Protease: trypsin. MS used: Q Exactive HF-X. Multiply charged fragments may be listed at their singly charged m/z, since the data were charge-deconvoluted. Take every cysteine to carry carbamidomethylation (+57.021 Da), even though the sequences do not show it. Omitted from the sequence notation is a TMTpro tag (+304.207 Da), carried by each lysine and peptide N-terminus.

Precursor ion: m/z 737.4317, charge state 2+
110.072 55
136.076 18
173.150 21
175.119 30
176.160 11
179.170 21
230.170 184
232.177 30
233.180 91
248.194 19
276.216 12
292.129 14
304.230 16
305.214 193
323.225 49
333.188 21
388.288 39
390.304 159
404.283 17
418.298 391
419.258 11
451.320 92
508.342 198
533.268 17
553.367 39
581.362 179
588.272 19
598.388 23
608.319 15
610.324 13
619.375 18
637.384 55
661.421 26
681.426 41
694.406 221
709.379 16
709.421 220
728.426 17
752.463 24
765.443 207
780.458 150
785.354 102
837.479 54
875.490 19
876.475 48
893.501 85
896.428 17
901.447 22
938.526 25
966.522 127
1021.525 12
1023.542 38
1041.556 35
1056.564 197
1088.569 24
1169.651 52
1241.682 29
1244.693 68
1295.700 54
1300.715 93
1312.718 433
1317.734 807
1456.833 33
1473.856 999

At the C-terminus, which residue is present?
Lysine, K.

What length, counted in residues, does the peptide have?
8 residues long.

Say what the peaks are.
451.320 is y1 +K, 508.342 is y2 +G, 637.384 is y3 +E, 694.406 is y4 +G, 765.443 is y5 +A, 893.501 is y6 +Q, 1056.564 is y7 +Y, 418.298 is b1 +L, 581.362 is b2 +Y, 709.421 is b3 +Q, 780.458 is b4 +A, 837.479 is b5 +G, 966.522 is b6 +E, 1023.542 is b7 +G, 619.375 is y3-H2O, 875.490 is y6-H2O, 876.475 is y6-NH3, 390.304 is a1, 553.367 is a2, 681.426 is a3, 752.463 is a4, 938.526 is a6, 728.426 is precursor-H2O++, 1473.856 is precursor, 292.129 is internal-YQ, 136.076 is imm. Y, 305.214 is tag ion

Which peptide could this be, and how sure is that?
LYQAGEGK, probability 99%